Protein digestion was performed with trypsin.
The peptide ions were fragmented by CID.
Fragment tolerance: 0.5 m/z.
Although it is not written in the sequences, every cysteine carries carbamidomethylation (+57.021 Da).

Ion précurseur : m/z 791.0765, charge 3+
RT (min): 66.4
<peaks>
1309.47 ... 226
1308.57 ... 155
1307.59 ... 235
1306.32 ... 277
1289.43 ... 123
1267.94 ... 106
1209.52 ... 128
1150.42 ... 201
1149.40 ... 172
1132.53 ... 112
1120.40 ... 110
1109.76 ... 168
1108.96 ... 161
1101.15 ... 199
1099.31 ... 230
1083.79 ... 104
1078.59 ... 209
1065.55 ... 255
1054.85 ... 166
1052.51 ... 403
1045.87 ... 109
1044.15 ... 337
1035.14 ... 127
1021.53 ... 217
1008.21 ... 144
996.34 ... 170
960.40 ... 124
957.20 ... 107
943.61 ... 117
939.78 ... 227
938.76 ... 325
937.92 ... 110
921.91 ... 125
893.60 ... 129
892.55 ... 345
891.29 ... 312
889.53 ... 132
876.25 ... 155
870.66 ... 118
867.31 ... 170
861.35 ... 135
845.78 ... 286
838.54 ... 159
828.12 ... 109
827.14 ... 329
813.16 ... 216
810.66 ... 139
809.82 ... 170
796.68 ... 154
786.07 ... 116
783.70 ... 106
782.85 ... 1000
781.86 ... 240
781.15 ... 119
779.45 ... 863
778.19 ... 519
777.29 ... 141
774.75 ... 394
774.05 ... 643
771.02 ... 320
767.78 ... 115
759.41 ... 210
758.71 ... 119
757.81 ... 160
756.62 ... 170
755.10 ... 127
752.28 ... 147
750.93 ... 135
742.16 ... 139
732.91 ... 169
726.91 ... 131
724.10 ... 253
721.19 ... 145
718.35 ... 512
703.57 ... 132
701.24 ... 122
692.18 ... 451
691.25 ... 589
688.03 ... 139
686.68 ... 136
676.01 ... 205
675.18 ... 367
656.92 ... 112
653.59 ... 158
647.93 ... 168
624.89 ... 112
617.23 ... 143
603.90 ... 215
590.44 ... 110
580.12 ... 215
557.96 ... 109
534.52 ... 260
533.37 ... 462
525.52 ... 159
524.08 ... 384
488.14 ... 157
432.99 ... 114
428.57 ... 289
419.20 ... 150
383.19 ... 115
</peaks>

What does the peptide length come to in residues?
21 residues long.

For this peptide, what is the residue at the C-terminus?
Arginine (R).

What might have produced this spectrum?
1. GPLNNWATHLSDPLHTTILDR (prob. 99%)

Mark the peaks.
533.37 -> y(9)++ | 617.23 -> y(5)+ | 691.25 -> y(12)++ | 718.35 -> y(6)+ | 809.82 -> y(14)++ | 827.14 -> b(15)++ | 938.76 -> y(16)++ | 1052.51 -> y(18)++ | 1065.55 -> y(9)+ | 1099.31 -> b(20)++ | 1108.96 -> y(19)++

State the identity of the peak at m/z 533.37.
m/z: 533.37 | Ion: y(9)++ | Description: the last 9 residues (PLHTTILDR), charge 2+

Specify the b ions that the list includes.
b15 and b20.